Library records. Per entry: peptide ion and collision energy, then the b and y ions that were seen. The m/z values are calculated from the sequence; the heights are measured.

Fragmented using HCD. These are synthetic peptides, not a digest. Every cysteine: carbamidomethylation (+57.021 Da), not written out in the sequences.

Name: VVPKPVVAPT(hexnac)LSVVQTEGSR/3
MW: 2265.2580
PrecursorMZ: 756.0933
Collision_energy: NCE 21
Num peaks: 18
175.119 30 y1
199.144 280 b2
319.172 170 y3
339.164 40 y6 2+
388.698 60 y7 2+
448.215 130 y4
481.749 60 y9 2+
521.345 40 b5
538.291 40 y10 2+
549.263 310 y5
677.321 539 y6
719.481 130 b7
738.881 310 y12 2+
776.390 999 y7
790.519 380 b8
875.458 280 y8
962.490 350 y9
1034.568 400 y18 2+

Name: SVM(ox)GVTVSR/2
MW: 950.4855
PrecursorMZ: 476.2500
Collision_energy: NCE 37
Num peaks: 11
175.119 140 y1
187.108 280 b2
262.151 120 y2
334.143 50 b3
361.219 120 y3
383.200 30 y7 2+
391.165 30 b4
462.267 699 y4
561.336 160 y5
618.357 999 y6
765.392 280 y7

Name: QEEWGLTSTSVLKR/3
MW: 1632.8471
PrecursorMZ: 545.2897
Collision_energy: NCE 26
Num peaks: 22
175.119 30 y1
258.108 60 b2
301.703 20 y5 2+
303.214 20 y2
352.227 60 y6 2+
387.151 30 b3
395.743 110 y7 2+
416.298 60 y3
446.267 360 y8 2+
502.809 120 y9 2+
515.366 50 y4
531.319 999 y10 2+
602.398 120 y5
624.359 380 y11 2+
630.252 20 b5
688.880 210 y12 2+
703.446 80 y6
743.336 20 b6
753.402 50 y13 2+
790.478 120 y7
891.526 80 y8
1061.631 20 y10

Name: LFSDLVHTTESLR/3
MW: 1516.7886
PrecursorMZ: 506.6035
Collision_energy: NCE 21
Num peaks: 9
261.160 150 b2
422.220 30 y7 2+
471.754 20 y8 2+
528.296 30 y9 2+
585.809 40 y10 2+
629.325 999 y11 2+
702.859 260 y12 2+
706.373 20 y6
843.432 20 y7

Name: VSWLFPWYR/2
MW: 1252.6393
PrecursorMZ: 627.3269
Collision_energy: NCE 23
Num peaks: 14
175.119 40 y1
187.108 110 b2
373.187 240 b3
384.695 20 y5 2+
486.271 260 b4
524.262 50 y3
534.277 440 y7 2+
577.793 50 y8 2+
621.314 929 y4
633.340 150 b5
768.383 999 y5
881.467 380 y6
1067.546 140 y7
1154.578 70 y8

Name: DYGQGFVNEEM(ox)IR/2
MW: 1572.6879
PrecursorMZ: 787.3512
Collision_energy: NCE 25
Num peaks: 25
175.119 160 y1
279.098 420 b2
288.203 70 y2
336.119 170 b3
435.238 120 y3
453.721 20 y7 2+
464.178 200 b4
521.199 160 b5
527.255 20 y8 2+
555.766 40 y9 2+
564.281 230 y4
619.795 190 y10 2+
648.306 450 y11 2+
668.267 230 b6
693.324 230 y5
729.838 80 y12 2+
767.336 170 b7
807.367 999 y6
881.379 30 b8
906.435 809 y7
1010.421 20 b9
1053.503 270 y8
1110.525 929 y9
1238.583 30 y10
1295.605 80 y11

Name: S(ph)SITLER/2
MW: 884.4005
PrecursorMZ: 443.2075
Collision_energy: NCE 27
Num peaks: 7
175.119 80 y1
255.038 40 b2
259.650 20 y4 2+
304.162 90 y2
417.246 230 y3
518.293 999 y4
631.377 110 y5

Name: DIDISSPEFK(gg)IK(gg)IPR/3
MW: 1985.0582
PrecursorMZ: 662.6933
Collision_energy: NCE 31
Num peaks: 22
175.119 40 y1
229.118 390 b2
272.172 320 y2
344.145 450 b3
385.256 150 y3
457.229 40 b4
491.811 30 y6 2+
544.261 30 b5
565.346 90 y7 2+
627.394 210 y4
629.867 20 y8 2+
631.293 20 b6
678.393 999 y9 2+
721.909 310 y10 2+
740.478 210 y5
765.425 400 y11 2+
821.967 130 y12 2+
879.481 480 y13 2+
982.616 160 y6
1129.684 100 y7
1355.779 100 y9
1529.844 20 y11

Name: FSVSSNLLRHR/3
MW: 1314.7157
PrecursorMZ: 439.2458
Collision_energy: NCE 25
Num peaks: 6
175.119 40 y1
235.108 140 b2
448.265 70 y7 2+
491.781 569 y8 2+
541.315 999 y9 2+
584.831 929 y10 2+

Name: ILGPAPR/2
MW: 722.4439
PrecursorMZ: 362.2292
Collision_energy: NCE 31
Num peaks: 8
175.119 150 y1
220.634 60 y4 2+
227.175 120 b2
272.172 70 y2
343.209 50 y3
440.262 130 y4
497.283 999 y5
610.367 300 y6